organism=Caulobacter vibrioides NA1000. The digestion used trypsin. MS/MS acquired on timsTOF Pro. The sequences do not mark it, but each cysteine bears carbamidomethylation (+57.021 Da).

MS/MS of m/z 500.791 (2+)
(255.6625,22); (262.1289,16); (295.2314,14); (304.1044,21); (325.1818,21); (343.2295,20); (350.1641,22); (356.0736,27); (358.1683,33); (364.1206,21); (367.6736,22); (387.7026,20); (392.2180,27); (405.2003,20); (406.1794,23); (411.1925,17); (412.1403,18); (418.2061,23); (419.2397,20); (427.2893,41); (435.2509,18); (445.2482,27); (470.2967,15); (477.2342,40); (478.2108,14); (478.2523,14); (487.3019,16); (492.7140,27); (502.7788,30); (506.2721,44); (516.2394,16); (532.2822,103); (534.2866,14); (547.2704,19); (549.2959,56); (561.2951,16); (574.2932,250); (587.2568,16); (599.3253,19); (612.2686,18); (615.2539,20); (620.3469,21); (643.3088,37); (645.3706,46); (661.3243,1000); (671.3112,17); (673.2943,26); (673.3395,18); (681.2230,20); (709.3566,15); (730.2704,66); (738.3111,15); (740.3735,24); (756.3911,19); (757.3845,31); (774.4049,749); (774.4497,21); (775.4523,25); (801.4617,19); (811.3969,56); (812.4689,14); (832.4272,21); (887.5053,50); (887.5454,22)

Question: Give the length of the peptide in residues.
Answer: Its length is 9 residues.

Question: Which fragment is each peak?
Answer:
358.1683	internal-SGVN
387.7026	y7 2+
418.2061	y3
427.2893	b4
435.2509	y8-H2O 2+
574.2932	y5
643.3088	y6-H2O
661.3243	y6
756.3911	y7-H2O
757.3845	y7-NH3
774.4049	y7
887.5053	y8

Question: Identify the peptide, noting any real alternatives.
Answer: LLISGVNRE
Certainty: confident

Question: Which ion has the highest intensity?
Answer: m/z 661.3243 is identified as y6, representing the last 6 residues (SGVNRE), charge 1+.

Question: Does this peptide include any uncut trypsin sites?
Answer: Number missed: 1, directly after R8.

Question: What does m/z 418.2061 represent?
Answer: The peak at m/z 418.2061 belongs to y3, i.e. the last 3 residues (NRE), charge 1+.